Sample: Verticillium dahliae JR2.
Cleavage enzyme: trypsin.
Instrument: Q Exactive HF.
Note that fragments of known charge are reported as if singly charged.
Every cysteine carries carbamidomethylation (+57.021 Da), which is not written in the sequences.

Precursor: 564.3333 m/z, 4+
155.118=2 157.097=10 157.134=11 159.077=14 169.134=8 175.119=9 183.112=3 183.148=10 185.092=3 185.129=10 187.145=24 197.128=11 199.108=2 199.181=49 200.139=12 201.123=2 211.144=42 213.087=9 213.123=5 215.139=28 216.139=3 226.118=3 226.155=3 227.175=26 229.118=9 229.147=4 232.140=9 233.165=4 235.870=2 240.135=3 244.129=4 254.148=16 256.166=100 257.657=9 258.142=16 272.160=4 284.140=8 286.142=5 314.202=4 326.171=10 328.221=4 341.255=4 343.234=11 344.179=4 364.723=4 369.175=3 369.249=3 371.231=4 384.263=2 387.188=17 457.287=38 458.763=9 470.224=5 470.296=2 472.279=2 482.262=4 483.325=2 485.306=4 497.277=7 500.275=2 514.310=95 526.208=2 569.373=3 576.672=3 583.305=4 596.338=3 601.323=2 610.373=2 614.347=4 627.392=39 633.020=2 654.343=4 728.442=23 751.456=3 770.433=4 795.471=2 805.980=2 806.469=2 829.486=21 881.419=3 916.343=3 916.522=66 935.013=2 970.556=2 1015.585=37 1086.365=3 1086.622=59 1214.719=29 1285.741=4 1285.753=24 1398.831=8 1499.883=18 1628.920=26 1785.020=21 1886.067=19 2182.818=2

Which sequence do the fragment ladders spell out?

The neutral mass calculated from the precursor m/z 564.3333 and charge 4+ is 2253.304 Da.

y-ion ladder, read starting at the C-terminus, from H2O plus a proton (19.018):
y1 175.119: +156.101 = R
y2 232.140: +57.021 = G
y4 457.287: +225.147 = a mass that would fit K + P
y5 514.310: +57.023 = G
y6 627.392: +113.082 = L/I
y7 728.442: +101.050 = T
y8 829.486: +101.044 = T
y9 916.522: +87.036 = S
y10 1015.585: +99.063 = V
y11 1086.622: +71.037 = A
y12 1214.719: +128.097 = K
y13 1285.753: +71.034 = A
y14 1398.831: +113.078 = L/I
y15 1499.883: +101.052 = T
y16 1628.920: +129.037 = E
y? 1785.020: +156.100 = a mass that would fit R, or G + V
y? 1886.067: +101.047 = T
MH+ - last y ion: 368.24 = a gap, left open

b series | from N-terminus | start H+ (1.007):
b? 256.166: +255.159 = a mass that would fit R + V
b? 369.249: +113.083 = L/I
b? 470.296: +101.047 = T

The steps fix [255.159 Da]LT[156.100 Da]ETLAKAVSTTLG[225.147 Da]GR, where a mass stands for residues that they leave open. Mass does not tell L from I, so L stands for either.

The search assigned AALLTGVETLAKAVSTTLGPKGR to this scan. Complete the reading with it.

- AAL: calculated 255.158, observed 255.159
- GV: calculated 156.090, observed 156.100
- PK: calculated 225.148, observed 225.147
Total: 2253.306 Da calculated, 2253.304 Da from the precursor.

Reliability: almost certain
Identified fragments: 175.119 y1, 232.140 y2, 457.287 y4, 229.147 y4^2, 514.310 y5, 257.657 y5^2, 627.392 y6, 314.202 y6^2, 728.442 y7, 364.723 y7^2, 829.486 y8, 916.522 y9, 458.763 y9^2, 1015.585 y10, 1086.622 y11, 1214.719 y12, 1285.753 y13, 1398.831 y14, 1499.883 y15, 1628.920 y16, 576.672 y17^3, 1785.020 y18, 1886.067 y19, 256.166 b3, 369.249 b4, 470.296 b5, 497.277 y5-NH3, 610.373 y6-NH3, 935.013 y19-NH3^2, 341.255 a4, 157.097 GV internal, 157.134 AL-CO internal, 159.077 TG internal, 185.129 AL internal, 187.145 LT-CO internal, 197.128 LT-H2O internal, 199.181 LL-CO internal, 200.139 AK internal, 201.123 VE-CO internal, 215.139 LT internal, 226.155 PK internal, 227.175 LL internal, 229.118 VE internal, 240.135 TGV-H2O internal, 254.148 LTG-H2O internal, 258.142 TGV internal, 272.160 LTG internal, 286.142 GVE internal, 326.171 ETL-H2O internal, 328.221 LLT internal, 344.179 ETL internal, 371.231 LTGV internal, 387.188 TGVE internal